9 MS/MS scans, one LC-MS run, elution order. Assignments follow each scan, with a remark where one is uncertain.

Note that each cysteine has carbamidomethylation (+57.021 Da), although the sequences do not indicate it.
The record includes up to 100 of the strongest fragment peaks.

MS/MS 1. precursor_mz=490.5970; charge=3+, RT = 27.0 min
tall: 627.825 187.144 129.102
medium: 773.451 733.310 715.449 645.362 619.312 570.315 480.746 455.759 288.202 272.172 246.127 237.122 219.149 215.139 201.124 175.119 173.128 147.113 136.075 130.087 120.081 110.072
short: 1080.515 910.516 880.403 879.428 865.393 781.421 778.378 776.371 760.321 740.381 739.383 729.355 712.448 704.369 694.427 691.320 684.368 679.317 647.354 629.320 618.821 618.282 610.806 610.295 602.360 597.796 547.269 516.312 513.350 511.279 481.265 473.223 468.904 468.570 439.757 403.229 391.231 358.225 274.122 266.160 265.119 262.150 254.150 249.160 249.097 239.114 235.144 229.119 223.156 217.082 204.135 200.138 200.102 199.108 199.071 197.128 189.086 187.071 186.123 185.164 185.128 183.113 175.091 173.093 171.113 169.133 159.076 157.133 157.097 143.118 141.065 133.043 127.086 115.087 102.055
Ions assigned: 187.144 = a2, 627.825 = y10^2, 175.119 = y1, 110.072 = immonium H, 455.759 = y7^2, 215.139 = b2, 570.315 = y9^2, 773.451 = y6, 619.312 = y10-NH3^2, 645.362 = y5, 910.516 = y7, 618.821 = y10-H2O^2, 684.368 = y11^2, 102.055 = immonium E, 511.279 = y8-NH3^2, 516.312 = y4, 403.229 = y3, 197.128 = b2-H2O
Possible sequences: {"TIDTQHKELIDR with an M+1 precursor": "99%"}
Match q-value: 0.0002
Neutral mass: 1468.769 Da (M+1 peak)

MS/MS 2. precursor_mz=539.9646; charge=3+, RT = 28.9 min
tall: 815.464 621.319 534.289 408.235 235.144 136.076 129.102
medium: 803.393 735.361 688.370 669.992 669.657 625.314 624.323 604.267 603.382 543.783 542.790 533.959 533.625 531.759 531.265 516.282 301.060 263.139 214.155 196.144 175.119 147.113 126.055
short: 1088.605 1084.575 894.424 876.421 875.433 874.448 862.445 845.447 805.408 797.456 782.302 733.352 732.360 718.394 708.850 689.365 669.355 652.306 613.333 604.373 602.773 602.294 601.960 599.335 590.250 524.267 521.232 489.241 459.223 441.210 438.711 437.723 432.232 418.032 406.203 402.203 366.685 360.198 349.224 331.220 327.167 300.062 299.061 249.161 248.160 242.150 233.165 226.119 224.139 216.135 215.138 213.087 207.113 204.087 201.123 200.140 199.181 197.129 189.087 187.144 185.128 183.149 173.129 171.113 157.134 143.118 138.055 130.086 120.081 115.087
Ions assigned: 534.289 = prec-NH3^3+i, 136.076 = immonium Y, 533.959 = prec-NH3^3, 533.625 = prec-H2O^3, 542.790 = y10^2, 604.267 = y5, 803.393 = y7, 175.119 = y1, 624.323 = y11^2, 516.282 = b4-NH3, 214.155 = a2, 688.370 = y12^2, 360.198 = y3, 732.360 = y6, 366.685 = y6^2, 437.723 = y8^2, 489.241 = y4, 402.203 = y7^2, 242.150 = b2, 224.139 = b2-H2O, 613.333 = b5-NH3, 1084.575 = y10, 797.456 = b7-NH3
Possible sequences: {"QIKYPLAAKDEQGR with an M+1 precursor": "95%"}
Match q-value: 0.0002
Neutral mass: 1616.872 Da (M+1 peak)

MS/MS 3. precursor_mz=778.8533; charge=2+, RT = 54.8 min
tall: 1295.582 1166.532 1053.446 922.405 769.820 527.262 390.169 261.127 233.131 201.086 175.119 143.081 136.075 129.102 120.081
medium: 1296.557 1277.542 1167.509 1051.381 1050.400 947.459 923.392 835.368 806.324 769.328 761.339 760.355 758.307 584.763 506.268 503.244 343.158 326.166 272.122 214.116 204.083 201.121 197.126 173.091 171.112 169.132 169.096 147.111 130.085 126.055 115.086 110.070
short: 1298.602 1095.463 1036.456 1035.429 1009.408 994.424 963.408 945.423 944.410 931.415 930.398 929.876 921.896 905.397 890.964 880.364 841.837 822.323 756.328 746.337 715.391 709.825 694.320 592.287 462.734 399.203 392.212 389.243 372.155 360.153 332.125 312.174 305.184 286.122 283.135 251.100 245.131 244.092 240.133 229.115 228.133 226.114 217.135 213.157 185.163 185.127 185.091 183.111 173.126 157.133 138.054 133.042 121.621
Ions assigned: 261.127 = b2, 1053.446 = y10, 390.169 = b3, 233.131 = a2, 129.102 = y1-H2O, 922.405 = y9, 1166.532 = y11, 1295.582 = y12, 769.820 = prec-NH3^2, 197.126 = b2-CH4SO, 147.111 = y1, 769.328 = prec-H2O^2, 503.244 = b4, 835.368 = b7, 130.085 = y1-NH3, 1277.542 = y12-H2O, 201.121 = y2-NH3, 592.287 = y6, 1035.429 = b9, 392.212 = y4, 905.397 = y9-NH3, 305.184 = y3, 372.155 = b3-H2O
Possible sequences: {"M[Oxidation]LEIMSNEAESSAK with an M+1 precursor": "99%"}
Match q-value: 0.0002
Neutral mass: 1555.692 Da (M+1 peak)

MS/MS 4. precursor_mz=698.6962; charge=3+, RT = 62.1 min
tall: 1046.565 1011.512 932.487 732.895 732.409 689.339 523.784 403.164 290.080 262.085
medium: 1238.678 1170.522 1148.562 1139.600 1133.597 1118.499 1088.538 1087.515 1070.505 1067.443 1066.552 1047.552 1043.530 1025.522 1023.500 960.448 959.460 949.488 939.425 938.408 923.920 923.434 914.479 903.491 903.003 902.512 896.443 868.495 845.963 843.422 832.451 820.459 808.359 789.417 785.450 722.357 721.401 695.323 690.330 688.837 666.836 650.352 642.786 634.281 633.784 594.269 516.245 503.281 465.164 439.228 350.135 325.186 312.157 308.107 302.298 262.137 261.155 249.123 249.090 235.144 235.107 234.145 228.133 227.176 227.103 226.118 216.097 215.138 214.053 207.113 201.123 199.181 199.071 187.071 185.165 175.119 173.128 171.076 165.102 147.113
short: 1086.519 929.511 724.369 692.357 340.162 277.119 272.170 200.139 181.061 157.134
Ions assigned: 290.080 = b2, 1011.512 = y9, 403.164 = b3, 732.409 = y13^2, 262.085 = a2, 789.417 = y14^2, 902.512 = y16^2, 147.113 = y1, 843.422 = y7, 845.963 = y15^2, 325.186 = int. INP, 1139.600 = y10, 516.245 = b4, 896.443 = y8-H2O, 503.281 = y4, 1238.678 = y11, 439.228 = int. NPQV, 262.137 = y2, 340.162 = int. NPQ, 692.357 = prec-H2O^3
Possible sequences: {"CELINPQVKPAPQDLQDK with an M+1 precursor": "99%"}
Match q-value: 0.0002
Neutral mass: 2093.067 Da (M+1 peak)

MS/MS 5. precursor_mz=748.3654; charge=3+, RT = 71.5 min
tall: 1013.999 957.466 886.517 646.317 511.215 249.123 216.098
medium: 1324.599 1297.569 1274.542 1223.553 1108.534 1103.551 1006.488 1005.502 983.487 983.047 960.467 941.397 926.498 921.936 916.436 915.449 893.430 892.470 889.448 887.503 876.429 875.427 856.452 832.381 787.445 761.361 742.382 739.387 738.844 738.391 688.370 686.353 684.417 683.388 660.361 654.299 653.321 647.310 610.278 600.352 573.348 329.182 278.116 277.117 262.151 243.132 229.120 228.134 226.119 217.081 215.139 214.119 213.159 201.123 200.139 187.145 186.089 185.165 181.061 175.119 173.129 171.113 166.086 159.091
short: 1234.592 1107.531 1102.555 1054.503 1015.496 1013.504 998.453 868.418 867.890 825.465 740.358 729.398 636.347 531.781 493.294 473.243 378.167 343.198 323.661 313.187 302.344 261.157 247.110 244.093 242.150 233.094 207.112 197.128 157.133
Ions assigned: 646.317 = y6, 249.123 = a2, 175.119 = y1, 983.487 = y18^2, 277.117 = b2, 262.151 = y2, 876.429 = y16^2, 832.381 = y8, 323.661 = y6^2, 378.167 = b3, 473.243 = b4-H2O
Possible sequences: {"FETLQLHVGQEQADPATDSR with an M+1 precursor": "80%"}
Neutral mass: 2242.074 Da (M+1 peak)

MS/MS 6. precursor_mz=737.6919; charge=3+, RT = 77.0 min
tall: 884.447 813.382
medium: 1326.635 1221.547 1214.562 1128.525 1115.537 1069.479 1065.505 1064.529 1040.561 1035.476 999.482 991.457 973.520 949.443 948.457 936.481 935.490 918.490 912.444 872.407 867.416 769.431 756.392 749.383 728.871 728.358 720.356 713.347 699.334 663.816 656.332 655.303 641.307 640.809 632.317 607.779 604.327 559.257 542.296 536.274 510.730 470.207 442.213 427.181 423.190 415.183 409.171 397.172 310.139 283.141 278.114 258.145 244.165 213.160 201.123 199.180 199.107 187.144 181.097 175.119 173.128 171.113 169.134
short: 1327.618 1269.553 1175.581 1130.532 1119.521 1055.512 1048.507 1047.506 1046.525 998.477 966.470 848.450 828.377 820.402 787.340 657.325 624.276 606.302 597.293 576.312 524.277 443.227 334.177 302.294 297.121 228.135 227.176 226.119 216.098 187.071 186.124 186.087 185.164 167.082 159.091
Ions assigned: 884.447 = b9, 813.382 = y6, 999.482 = y8, 663.816 = y11^2, 769.431 = b8, 749.383 = y6-CH4SO, 1128.525 = y9, 699.334 = y5, 912.444 = y7, 656.332 = b7, 423.190 = y3, 536.274 = y4, 542.296 = b6, 1064.529 = b11-H2O, 867.416 = b9-NH3, 1326.635 = y11, 641.307 = b13-NH3^2, 948.457 = y16^2, 415.183 = int. PTES, 1065.505 = b11-NH3, 258.145 = y2-H2O, 655.303 = y11-NH3^2, 640.809 = b13-H2O^2, 443.227 = b5, 186.087 = b3, 606.302 = b12^2, 297.121 = b4-H2O, 597.293 = b12-H2O^2, 524.277 = b6-H2O, 848.450 = y7-CH4SO
Possible sequences: {"GAGEKVNLDPTESVNYLM[Oxidation]EK with an M+1 precursor": "99%"}
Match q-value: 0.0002
Neutral mass: 2210.054 Da (M+1 peak)

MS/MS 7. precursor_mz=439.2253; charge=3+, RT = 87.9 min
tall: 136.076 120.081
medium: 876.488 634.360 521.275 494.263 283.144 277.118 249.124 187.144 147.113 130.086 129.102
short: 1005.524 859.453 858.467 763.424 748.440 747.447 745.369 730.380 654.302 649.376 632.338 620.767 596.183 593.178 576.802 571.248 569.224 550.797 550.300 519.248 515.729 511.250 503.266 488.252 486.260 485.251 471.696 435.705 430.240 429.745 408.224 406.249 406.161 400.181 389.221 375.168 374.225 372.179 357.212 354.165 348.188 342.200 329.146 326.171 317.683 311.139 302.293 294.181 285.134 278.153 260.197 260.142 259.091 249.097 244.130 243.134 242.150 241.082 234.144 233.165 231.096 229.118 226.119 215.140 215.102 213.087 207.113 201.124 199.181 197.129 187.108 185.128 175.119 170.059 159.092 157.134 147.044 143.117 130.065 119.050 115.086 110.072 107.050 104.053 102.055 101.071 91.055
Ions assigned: 136.076 = immonium Y, 120.081 = immonium F, 129.102 = y1-H2O, 283.144 = a2, 521.275 = y4, 147.113 = y1, 249.124 = int. FE-CO, 634.360 = y5, 494.263 = y8-H2O^2, 277.118 = int. FE, 876.488 = y7, 130.086 = y1-NH3, 747.447 = y6, 406.249 = y3, 576.802 = y9^2, 201.124 = int. ID-CO, 278.153 = y2, 503.266 = y8^2, 259.091 = int. EQ[Deamidated], 406.161 = int. FEQ[Deamidated], 311.139 = b2, 231.096 = int. EQ[Deamidated]-CO, 511.250 = b8-NH3^2, 102.055 = immonium E, 215.140 = int. Q[Deamidated]L-CO, 244.130 = int. DK, 429.745 = y7-H2O^2, 569.224 = b4, 241.082 = int. EQ[Deamidated]-H2O, 372.179 = int. EQ[Deamidated]L, 354.165 = int. EQ[Deamidated]L-H2O, 243.134 = int. Q[Deamidated]L, 389.221 = y3-NH3, 519.248 = int. FEQ[Deamidated]L, 488.252 = int. IDKM, 229.118 = int. ID, 357.212 = int. IDK, 104.053 = immonium M, 1005.524 = y8, 375.168 = int. DKM, 374.225 = y6^2, 342.200 = int. LID, 260.142 = y2-H2O, 317.683 = y5^2, 859.453 = y7-NH3
Possible sequences: {"YFEQ[Deamidated]LIDKMK": "99%"}
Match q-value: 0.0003
Neutral mass: 1314.654 Da

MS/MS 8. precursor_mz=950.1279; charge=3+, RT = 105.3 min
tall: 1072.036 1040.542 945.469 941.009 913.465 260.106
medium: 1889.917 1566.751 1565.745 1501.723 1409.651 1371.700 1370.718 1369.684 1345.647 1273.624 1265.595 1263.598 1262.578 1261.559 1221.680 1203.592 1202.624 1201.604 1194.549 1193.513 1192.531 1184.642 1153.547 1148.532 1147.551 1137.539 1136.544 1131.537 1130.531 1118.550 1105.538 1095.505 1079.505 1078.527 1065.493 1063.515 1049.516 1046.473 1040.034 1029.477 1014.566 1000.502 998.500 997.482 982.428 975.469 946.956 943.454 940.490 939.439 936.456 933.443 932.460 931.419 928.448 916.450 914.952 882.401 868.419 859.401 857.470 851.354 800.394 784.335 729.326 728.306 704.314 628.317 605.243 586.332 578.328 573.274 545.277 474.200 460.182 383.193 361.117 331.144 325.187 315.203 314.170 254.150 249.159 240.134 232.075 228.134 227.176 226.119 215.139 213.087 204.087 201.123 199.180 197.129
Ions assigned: 1072.036 = y20^2, 945.469 = y17^2, 1040.542 = y20-CH4SO^2+i, 913.465 = y17-CH4SO^2, 260.106 = b2, 1040.034 = y20-CH4SO^2, 474.200 = int. CAEL, 361.117 = int. CAE, 573.274 = b5, 1262.578 = y11, 1566.751 = b15-H2O, 1137.539 = y21^2, 460.182 = b4, 325.187 = int. VPQ, 315.203 = y3, 1565.745 = y14, 331.144 = b3, 1409.651 = y12, 1889.917 = y17, 1063.515 = y20-NH3^2, 1147.551 = y10, 314.170 = int. AEL, 201.123 = y2-NH3, 254.150 = int. PGV, 936.456 = y17-H2O^2, 943.454 = prec-H2O^3, 939.439 = b9-H2O, 1345.647 = y12-CH4SO, 1263.598 = b12-H2O, 1029.477 = y9-NH3, 1078.527 = b20^2, 1131.537 = y10-NH3+i, 545.277 = y5-H2O, 704.314 = b6, 578.328 = int. PGVPQV, 1130.531 = y10-NH3, 975.469 = y8
Possible sequences: {"VCAELMPGVPQVGVFDTAFHQTM[Oxidation]PAK with an M+2 precursor": "95%"}
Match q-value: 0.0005
Neutral mass: 2847.362 Da (M+2 peak)

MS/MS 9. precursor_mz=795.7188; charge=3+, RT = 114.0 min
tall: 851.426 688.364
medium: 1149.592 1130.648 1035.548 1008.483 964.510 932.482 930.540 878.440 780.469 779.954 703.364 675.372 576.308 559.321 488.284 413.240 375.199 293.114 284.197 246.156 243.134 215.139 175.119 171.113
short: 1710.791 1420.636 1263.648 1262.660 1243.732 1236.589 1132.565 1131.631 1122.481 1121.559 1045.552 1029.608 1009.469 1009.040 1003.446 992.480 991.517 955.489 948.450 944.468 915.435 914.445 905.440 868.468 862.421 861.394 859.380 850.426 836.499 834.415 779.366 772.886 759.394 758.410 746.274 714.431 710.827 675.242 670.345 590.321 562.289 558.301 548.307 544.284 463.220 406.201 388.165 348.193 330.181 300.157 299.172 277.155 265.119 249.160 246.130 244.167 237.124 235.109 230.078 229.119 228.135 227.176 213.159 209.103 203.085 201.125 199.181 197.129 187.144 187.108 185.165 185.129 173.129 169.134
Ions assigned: none made
Possible sequences: none found
Neutral mass: 2384.135 Da

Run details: Proteolysis: trypsin.